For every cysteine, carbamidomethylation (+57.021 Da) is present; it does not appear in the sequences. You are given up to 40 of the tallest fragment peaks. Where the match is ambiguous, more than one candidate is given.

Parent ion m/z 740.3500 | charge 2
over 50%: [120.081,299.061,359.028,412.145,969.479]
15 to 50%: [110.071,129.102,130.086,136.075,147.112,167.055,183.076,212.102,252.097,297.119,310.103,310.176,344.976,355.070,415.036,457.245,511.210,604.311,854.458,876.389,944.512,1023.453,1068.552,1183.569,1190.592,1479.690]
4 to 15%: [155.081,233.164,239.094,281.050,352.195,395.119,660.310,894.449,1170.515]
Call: (fo)-GPNDVDLHFFYK, probability 80%
Assignments: 110.07 is imm(H); 120.08 is imm(F); 129.10 is y1-18; 130.09 is y1-17; 136.08 is imm(Y); 147.11 is y1; 155.08 is a2; 183.08 is b2; 212.10 is int(PN); 297.12 is b3; 310.18 is y2; 395.12 is b4-17; 412.15 is b4; 457.25 is y3; 511.21 is b5; 604.31 is y4; 854.46 is y6; 876.39 is b8; 969.48 is y7; 1023.45 is b9; 1068.55 is y8; 1170.52 is b10; 1183.57 is y9; 1479.69 is parent

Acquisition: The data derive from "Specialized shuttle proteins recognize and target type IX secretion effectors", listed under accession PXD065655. The sample was prepared from Flavobacterium johnsoniae. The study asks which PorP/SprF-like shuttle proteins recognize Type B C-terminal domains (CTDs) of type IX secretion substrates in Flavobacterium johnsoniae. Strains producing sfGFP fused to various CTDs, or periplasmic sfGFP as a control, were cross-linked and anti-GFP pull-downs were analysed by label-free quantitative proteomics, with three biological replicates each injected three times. Conditions of this sample: strain: CJ1827 (streptomycin-resistant derivative of ATCC 17061); material: cell lysate; medium: Casitone Yeast Extract (CYE); extract: anti-GFP co-immunoprecipitation after DSSO cross-linking. Proteins were proteolysed with trypsin. Run on Q Exactive Plus. Processing: isotope clusters collapsed and converted to charge 1; other peaks left as measured.